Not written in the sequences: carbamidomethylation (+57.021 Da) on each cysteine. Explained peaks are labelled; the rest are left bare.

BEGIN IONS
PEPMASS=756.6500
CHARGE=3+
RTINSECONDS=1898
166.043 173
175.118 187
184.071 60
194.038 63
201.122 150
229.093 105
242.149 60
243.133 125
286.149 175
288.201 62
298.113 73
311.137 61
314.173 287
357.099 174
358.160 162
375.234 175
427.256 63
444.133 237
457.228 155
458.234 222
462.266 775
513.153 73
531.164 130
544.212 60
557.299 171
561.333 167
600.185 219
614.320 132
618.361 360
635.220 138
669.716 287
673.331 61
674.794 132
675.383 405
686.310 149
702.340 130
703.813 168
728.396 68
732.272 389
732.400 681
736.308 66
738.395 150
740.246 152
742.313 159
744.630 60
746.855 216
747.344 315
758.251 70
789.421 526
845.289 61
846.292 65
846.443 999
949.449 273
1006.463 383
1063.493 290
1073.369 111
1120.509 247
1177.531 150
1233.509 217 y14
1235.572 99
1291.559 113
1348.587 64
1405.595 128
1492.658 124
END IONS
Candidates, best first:
1. PPSAGGGAPGGGGGGGGGGGCGGGGCRPQ with an M+1 precursor, uncertain

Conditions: The sample analysed here came from Homo sapiens. The spectra were recorded with HCD fragmentation.